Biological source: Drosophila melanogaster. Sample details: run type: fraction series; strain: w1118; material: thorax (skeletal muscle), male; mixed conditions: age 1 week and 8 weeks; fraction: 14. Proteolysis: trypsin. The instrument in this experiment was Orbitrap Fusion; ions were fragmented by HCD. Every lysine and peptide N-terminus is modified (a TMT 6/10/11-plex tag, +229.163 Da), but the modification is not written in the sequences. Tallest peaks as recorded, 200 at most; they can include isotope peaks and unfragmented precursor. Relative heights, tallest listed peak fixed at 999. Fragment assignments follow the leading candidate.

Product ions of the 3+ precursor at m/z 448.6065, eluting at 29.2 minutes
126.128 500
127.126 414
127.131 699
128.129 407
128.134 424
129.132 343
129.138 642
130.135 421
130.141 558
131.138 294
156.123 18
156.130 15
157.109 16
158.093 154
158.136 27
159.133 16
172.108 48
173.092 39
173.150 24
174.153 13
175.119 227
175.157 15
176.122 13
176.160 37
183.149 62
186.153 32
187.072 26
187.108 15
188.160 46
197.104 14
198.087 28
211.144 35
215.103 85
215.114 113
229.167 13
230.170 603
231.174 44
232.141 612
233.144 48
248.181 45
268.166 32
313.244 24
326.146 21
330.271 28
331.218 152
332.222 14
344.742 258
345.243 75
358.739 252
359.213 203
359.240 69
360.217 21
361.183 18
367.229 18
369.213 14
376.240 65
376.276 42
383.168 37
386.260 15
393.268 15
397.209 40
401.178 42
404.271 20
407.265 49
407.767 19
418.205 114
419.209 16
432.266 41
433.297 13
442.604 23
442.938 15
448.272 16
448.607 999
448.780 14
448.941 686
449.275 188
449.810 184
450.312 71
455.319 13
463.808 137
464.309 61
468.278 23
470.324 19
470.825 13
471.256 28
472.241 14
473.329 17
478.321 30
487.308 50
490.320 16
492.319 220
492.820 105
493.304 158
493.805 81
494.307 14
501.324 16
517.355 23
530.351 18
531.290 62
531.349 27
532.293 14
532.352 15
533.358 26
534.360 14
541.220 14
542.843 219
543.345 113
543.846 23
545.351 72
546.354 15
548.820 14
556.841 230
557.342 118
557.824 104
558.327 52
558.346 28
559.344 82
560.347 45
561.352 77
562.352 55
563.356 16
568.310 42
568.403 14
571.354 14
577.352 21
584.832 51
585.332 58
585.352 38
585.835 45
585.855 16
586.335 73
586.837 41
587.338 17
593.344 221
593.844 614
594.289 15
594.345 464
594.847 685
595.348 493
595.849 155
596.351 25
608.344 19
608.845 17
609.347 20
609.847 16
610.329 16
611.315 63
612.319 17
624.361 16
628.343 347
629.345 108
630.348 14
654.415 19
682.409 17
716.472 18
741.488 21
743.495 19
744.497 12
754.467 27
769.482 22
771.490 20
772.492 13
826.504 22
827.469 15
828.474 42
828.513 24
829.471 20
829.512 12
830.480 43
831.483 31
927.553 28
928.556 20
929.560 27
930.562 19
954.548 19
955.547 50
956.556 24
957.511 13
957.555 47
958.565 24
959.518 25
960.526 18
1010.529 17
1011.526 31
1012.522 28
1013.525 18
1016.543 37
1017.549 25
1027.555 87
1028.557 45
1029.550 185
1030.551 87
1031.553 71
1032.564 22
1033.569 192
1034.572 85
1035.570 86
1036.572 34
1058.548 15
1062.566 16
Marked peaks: 175.119: y1 +R | 232.141: y2 +G | 361.183: y3 +E | 418.205: y4 +G | 531.290: y5 +L | 628.343: y6 +P | 493.304: y7²⁺ +K | 359.213: b1 +E | 716.472: b2 +K | 358.739: b2²⁺ | 407.265: b3²⁺ +P | 463.808: b4²⁺ +L | 492.319: b5²⁺ +G | 556.841: b6²⁺ +E | 585.352: b7²⁺ +G | 157.109: y1-H2O | 158.093: y1-NH3 | 215.114: y2-NH3 | 401.178: y4-NH3 | 610.329: y6-H2O | 611.315: y6-NH3 | 331.218: a1 | 442.604: parent-H2O³⁺ | 448.607: parent³⁺ | 268.166: int PLG | 397.209: int PLGE | 568.403: int KPL | 230.170: tag ion | 126.128: reporter ion | 127.126: reporter ion | 127.131: reporter ion | 128.129: reporter ion | 128.134: reporter ion | 129.132: reporter ion | 129.138: reporter ion | 130.135: reporter ion | 130.141: reporter ion | 131.138: reporter ion | 176.122: y1 iso1 | 231.174: tag ion iso1 | 233.144: y2 iso1 | 332.222: a1 iso1 | 359.240: b2²⁺ iso1 | 360.217: b1 iso1 | 407.767: b3²⁺ iso1 | 419.209: y4 iso1 | 442.938: parent-H2O³⁺ iso1 | 448.941: parent³⁺ iso1 | 449.275: parent³⁺ iso2 | 464.309: b4²⁺ iso1 | 492.820: b5²⁺ iso1 | 493.805: y7²⁺ iso1 | 494.307: y7²⁺ iso2 | 532.293: y5 iso1 | 557.342: b6²⁺ iso1 | 585.855: b7²⁺ iso1 | 612.319: y6-NH3 iso1 | 629.345: y6 iso1 | 630.348: y6 iso2
Proposed peptides:
1. EKPLGEGR - 0.99
PTMs: only the fixed ones
Formula: C53[13C]8H104N14[15N]2O17
Explained intensity: 59%
Cleavages seen: 7 of 7
Measured neutral mass: 1342.798 Da
Residues the ladder does not order: none